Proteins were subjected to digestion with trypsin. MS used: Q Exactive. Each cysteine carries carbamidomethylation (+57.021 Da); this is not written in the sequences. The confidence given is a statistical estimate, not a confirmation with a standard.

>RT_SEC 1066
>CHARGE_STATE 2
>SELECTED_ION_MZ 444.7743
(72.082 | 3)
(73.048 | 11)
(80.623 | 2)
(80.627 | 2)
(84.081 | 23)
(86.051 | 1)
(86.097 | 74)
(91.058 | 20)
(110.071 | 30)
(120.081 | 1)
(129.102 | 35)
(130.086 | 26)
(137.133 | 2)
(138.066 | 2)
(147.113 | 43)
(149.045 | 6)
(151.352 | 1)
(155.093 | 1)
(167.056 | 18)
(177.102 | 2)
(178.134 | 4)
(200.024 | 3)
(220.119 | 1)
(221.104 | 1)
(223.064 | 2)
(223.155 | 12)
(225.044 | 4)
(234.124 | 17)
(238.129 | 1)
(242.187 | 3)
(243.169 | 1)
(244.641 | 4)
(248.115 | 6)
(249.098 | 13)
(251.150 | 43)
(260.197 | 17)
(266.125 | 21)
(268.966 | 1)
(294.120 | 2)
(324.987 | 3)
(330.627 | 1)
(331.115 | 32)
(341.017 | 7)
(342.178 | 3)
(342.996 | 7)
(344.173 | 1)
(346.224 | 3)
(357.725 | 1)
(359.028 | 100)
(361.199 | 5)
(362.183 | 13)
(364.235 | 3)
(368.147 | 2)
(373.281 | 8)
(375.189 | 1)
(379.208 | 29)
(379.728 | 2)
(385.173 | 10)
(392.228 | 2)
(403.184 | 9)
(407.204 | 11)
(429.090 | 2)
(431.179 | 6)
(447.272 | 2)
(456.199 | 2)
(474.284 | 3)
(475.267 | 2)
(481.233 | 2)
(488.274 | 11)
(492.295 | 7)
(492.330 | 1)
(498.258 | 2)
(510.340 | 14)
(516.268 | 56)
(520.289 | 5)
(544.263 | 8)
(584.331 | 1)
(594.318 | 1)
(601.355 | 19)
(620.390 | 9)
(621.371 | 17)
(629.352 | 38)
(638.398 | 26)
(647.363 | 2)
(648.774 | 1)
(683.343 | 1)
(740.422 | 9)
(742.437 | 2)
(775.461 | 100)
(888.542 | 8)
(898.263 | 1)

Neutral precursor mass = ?
887.534 Da, where the mass equals 2 times (m/z − 1.00728).

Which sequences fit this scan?
IHQHLLK [99%]

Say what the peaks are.
147.113: y1, 260.197: y2, 373.281: y3, 510.340: y4, 638.398: y5, 775.461: y6, 251.150: b2, 379.208: b3, 516.268: b4, 629.352: b5, 742.437: b6, 129.102: y1-18, 130.086: y1-17, 242.187: y2-18, 243.169: y2-17, 492.330: y4-18, 621.371: y5-17, 361.199: b3-18, 362.183: b3-17, 498.258: b4-18, 223.155: a2, 488.274: a4, 601.355: a5, 888.542: prec, 238.129: int HQ-28, 266.125: int HQ, 364.235: int HLL, 403.184: int HQH, 492.295: int QHLL, 84.081: immonium K-17, 86.097: immonium L/I, 110.071: immonium H

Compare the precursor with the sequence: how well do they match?
The expected m/z is 444.7743, making the error -0.1 ppm.